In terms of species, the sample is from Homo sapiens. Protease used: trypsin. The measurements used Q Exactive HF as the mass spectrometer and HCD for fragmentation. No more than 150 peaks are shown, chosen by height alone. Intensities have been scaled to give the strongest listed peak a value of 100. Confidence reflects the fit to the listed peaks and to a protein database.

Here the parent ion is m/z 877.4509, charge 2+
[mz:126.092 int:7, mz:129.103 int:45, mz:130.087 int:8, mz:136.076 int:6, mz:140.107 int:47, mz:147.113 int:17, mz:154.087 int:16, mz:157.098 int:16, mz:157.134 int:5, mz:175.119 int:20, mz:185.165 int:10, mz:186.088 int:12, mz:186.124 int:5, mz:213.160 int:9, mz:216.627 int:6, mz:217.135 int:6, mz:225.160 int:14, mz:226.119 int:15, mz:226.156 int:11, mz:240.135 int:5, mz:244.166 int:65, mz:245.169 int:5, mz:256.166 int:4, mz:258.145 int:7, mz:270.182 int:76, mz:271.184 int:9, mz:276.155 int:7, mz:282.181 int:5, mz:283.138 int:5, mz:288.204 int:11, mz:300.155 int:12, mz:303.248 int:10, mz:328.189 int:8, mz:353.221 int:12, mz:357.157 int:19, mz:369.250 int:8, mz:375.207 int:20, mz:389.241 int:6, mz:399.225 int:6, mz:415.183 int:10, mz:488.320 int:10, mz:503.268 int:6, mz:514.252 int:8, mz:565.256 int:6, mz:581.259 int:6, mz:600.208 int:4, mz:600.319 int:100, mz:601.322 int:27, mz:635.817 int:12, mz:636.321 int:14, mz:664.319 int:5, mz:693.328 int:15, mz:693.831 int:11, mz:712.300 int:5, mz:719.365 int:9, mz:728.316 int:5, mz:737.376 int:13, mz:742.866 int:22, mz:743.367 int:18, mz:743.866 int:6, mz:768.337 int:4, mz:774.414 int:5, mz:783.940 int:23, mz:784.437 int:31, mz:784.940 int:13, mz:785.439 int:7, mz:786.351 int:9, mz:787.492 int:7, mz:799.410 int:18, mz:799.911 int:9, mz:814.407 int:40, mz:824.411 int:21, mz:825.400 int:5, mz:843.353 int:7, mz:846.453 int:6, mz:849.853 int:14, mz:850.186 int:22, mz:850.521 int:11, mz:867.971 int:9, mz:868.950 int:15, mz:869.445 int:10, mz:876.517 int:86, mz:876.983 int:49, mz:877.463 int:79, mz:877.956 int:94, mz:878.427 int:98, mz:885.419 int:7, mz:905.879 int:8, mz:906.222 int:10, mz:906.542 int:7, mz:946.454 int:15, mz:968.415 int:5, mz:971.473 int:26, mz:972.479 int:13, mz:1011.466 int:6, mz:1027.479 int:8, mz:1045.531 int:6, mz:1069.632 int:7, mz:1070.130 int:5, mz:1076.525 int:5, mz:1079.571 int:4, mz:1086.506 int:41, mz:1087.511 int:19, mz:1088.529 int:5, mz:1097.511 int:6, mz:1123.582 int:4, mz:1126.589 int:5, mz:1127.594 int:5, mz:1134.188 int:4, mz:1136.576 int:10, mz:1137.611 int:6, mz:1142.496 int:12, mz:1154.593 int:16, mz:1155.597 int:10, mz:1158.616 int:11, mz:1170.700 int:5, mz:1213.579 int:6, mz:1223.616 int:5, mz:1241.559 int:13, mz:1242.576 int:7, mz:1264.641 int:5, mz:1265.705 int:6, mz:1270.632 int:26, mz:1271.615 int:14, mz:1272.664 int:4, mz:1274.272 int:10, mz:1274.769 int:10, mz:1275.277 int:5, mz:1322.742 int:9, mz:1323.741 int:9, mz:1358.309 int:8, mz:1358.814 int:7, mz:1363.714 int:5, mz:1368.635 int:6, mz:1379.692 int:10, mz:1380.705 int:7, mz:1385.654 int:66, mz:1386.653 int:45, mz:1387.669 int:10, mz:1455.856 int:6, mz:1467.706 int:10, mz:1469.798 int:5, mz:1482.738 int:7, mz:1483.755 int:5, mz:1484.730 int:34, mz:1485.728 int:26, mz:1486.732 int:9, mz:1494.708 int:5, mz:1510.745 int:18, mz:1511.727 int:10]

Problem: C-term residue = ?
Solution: Lysine, i.e. K.

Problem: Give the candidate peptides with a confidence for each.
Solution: GVIVDK[Propionyl]DFSHPQMPK (prob. 0.90)

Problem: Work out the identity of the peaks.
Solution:
- 147.113: y1
- 244.166: y2
- 375.207: y3
- 503.268: y4
- 600.319: y5
- 737.376: y6
- 824.411: y7
- 971.473: y8
- 1086.506: y9
- 1270.632: y10
- 635.817: y10^2
- 1385.654: y11
- 693.328: y11^2
- 1484.730: y12
- 742.866: y12^2
- 799.410: y13^2
- 157.098: b2
- 270.182: b3
- 369.250: b4
- 1154.593: b10
- 1379.692: b12
- 1510.745: b13
- 130.087: y1-17
- 226.156: y2-18
- 1368.635: y11-17
- 1467.706: y12-17
- 1136.576: b10-18
- 129.103: a2
- 1126.589: a10
- 1482.738: a13
- 185.165: internal VI-28
- 213.160: internal VI
- 226.119: internal PQ
- 300.155: internal DK[Propionyl]
- 328.189: internal IVD
- 357.157: internal PQM
- 399.225: internal VDK[Propionyl]
- 415.183: internal DK[Propionyl]D
- 514.252: internal VDK[Propionyl]D
- 245.169: y2 M+1
- 271.184: b3 M+1
- 601.322: y5 M+1
- 636.321: y10^2 M+1
- 693.831: y11^2 M+1
- 743.367: y12^2 M+1
- 743.866: y12^2 M+2
- 799.911: y13^2 M+1
- 972.479: y8 M+1
- 1087.511: y9 M+1
- 1127.594: a10 M+1
- 1155.597: b10 M+1
- 1380.705: b12 M+1
- 1386.653: y11 M+1
- 1485.728: y12 M+1
- 1486.732: y12 M+2

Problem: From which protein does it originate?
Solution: T-complex protein 1 subunit epsilon (CCT5, P48643), residues 227 to 241.